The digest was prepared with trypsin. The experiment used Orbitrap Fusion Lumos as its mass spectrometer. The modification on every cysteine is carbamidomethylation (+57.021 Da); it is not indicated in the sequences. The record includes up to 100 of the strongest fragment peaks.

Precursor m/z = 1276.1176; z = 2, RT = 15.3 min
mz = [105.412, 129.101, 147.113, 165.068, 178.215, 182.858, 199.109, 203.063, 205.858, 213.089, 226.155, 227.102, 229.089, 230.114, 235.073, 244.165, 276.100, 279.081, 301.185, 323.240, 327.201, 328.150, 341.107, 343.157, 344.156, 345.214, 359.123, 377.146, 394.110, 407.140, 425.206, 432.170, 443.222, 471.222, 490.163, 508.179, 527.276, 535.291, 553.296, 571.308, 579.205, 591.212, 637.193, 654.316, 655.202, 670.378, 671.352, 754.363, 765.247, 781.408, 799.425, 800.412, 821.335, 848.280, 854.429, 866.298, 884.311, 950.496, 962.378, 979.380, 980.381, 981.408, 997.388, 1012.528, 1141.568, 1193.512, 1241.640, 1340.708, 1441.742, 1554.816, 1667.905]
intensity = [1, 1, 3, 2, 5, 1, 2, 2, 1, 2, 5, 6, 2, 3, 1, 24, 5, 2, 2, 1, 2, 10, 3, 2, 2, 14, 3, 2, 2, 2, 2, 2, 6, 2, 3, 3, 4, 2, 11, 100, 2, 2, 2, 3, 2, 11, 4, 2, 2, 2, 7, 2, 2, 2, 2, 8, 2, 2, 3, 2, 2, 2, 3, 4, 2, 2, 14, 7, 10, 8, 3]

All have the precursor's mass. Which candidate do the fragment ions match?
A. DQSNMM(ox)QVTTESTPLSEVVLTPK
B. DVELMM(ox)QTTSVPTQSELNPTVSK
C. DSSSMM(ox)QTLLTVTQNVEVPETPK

C, peptide DSSSMM(ox)QTLLTVTQNVEVPETPK.

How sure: 95%
Identified fragments: 129.10 y(1)-H2O; 147.11 y(1); 199.11 internal-TP; 203.06 b(2); 226.16 y(2)-H2O; 227.10 internal-PE; 230.11 internal-QT; 244.17 y(2); 276.10 internal-M(ox)Q; 279.08 internal-MM(ox); 327.20 y(3)-H2O; 328.15 internal-PET; 344.16 internal-TQN; 345.21 y(3); 359.12 b(4)-H2O; 377.15 internal-M(ox)QT; 407.14 internal-MM(ox)Q; 443.22 internal-VTQN; 471.22 internal-QNVE; 490.16 b(5)-H2O; 508.18 b(5); 553.30 y(5)-H2O; 571.31 y(5); 637.19 b(6)-H2O; 655.20 b(6); 670.38 y(6); 765.25 b(7)-H2O; 781.41 y(7)-H2O; 799.43 y(7); 866.30 b(8)-H2O; 884.31 b(8); 979.38 b(9)-H2O; 980.38 b(9)-NH3; 997.39 b(9); 1012.53 y(9); 1193.51 b(11)-H2O; 1241.64 y(11); 1340.71 y(12); 1441.74 y(13); 1554.82 y(14); 1667.91 y(15)